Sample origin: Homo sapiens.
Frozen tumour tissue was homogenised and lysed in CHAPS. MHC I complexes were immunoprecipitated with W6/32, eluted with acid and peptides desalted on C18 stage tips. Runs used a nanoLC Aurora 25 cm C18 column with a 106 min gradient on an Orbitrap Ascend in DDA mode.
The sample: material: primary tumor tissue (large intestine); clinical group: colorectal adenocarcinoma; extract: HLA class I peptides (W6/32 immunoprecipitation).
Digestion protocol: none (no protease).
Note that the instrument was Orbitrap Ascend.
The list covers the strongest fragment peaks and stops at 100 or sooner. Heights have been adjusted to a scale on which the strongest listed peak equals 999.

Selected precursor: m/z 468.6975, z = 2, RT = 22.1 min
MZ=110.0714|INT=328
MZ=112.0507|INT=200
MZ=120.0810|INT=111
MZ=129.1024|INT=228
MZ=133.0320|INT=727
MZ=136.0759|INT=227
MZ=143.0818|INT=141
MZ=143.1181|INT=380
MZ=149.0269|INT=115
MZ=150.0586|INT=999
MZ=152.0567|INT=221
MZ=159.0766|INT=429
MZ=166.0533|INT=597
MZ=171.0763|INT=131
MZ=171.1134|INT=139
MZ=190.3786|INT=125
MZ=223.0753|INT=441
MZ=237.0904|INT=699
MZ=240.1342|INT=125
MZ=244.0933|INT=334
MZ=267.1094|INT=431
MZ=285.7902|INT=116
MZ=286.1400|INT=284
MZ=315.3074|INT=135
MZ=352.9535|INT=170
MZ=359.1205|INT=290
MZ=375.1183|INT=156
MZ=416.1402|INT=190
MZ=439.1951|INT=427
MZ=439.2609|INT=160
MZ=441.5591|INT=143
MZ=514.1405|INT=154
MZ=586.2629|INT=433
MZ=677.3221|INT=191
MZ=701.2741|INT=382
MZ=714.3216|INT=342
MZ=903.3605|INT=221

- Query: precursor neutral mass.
  Take the m/z, subtract 1.00728, multiply what remains by 2, and you get 935.380 Da.

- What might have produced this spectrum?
  HETAFQGM(ox)
Chance of being right: 99%

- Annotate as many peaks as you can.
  [(166.05, "y1+"), (223.08, "y2+"), (586.26, "b5+"), (267.11, "b2+"), (159.08, "y2-CH4SO+"), (439.20, "b4+"), (714.32, "b6+"), (110.07, "imm(H)"), (120.08, "imm(F)")]

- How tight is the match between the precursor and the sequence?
  That is an error of -0.3 ppm, since the calculated m/z is 468.6976.

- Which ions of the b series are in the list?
  b2, b4, b5 and b6.